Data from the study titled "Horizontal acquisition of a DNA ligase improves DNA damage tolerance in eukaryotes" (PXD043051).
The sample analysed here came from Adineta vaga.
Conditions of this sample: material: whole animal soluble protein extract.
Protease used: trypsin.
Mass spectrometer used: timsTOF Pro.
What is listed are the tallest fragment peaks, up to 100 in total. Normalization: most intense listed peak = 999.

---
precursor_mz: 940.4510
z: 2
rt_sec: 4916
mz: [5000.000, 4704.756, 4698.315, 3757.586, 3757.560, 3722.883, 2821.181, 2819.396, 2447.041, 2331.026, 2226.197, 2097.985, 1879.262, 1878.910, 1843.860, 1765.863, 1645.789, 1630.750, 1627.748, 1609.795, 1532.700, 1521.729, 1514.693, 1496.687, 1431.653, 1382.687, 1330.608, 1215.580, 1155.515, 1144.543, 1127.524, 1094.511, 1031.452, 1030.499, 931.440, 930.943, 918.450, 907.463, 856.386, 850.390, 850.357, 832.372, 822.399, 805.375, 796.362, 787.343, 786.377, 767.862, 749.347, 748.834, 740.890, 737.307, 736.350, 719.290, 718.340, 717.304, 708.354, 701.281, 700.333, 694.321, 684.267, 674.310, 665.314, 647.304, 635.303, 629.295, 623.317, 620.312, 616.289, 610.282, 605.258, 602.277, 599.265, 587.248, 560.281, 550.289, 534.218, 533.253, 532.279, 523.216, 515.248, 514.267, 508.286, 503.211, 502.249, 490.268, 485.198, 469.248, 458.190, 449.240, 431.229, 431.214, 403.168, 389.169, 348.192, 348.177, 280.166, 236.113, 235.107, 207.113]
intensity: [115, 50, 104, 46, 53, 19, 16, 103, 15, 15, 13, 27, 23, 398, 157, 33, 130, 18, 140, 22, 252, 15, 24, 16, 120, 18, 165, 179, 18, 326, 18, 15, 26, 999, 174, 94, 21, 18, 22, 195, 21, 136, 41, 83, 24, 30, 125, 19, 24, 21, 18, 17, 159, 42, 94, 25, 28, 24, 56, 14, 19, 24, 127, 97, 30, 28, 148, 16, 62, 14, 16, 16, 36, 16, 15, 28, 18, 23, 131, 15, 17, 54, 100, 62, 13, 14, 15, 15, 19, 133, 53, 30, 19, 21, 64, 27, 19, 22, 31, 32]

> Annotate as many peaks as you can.
y4 (508.29) | y5 +D (623.32) | y6 +Y (786.38) | y8 +PF (1030.50) | y9 +N (1144.54) | y10 +A (1215.58) | y11 +D (1330.61) | y12 +T (1431.65) | y13 +T (1532.70) | y14 +I (1645.79) | b2 +SF (235.11) | b3 +I (348.19) | b4 +T (449.24) | b5 +T (550.29) | b6 +D (665.31) | b7 +A (736.35) | b8 +N (850.39) | b10 +PF (1094.51) | y9-17 (1127.52) | y13-18 (1514.69) | b4-18 (431.23) | b5-18 (532.28) | b6-18 (647.30) | b7-18 (718.34) | a2 (207.11) | a7 (708.35) | a8 (822.40) | parent-18^2 (931.44) | int(TTDA) (389.17) | int(ITTD) (431.21) | int(PFYD) (523.22)

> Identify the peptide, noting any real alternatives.
- SFITTDANPFYDSFVR	99%

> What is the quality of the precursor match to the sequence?
Calculated m/z: 940.4467; error: +4.6 ppm.

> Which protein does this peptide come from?
leucine--tRNA ligase (EDS130_LOCUS24054, A0A813UCY5, Adineta ricciae), residues 227 to 242; it is shared, with other genes numbering 9.